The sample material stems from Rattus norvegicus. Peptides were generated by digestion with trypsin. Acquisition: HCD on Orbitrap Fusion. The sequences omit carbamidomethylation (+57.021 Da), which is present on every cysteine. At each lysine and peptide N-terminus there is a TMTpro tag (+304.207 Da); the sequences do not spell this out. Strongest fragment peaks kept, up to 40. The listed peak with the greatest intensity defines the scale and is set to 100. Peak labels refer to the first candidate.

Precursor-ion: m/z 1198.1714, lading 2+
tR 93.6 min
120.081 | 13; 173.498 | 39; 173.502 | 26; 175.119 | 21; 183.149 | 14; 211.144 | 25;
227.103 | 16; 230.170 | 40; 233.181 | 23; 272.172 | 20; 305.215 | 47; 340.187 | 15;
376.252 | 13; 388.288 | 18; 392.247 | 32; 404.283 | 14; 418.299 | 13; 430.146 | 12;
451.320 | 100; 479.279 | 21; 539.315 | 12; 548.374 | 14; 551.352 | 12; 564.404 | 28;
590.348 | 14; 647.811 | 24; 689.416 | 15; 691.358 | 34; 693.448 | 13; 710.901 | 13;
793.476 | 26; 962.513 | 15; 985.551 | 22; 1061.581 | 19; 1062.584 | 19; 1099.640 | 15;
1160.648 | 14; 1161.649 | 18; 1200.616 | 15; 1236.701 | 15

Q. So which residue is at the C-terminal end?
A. K, lysine.

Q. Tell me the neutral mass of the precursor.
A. Take the m/z, subtract 1.00728, multiply what remains by 2, and you get 2394.328 Da.

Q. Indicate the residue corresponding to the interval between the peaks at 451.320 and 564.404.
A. Gap: 113.084 | Match: leucine or isoleucine (L/I) | Residue mass: 113.084

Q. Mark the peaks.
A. 451.320 -> y1 | 564.404 -> y2 | 693.448 -> y3 | 985.551 -> y5 | 392.247 -> b1 | 479.279 -> b2 | 691.358 -> b4 | 962.513 -> b7 | 1061.581 -> b8 | 1160.648 -> b9 | 305.215 -> tag ion | 1062.584 -> b8 iso1 | 1161.649 -> b9 iso1

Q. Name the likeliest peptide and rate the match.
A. SSPDLTGVVHIYEELK (confidence 0.99)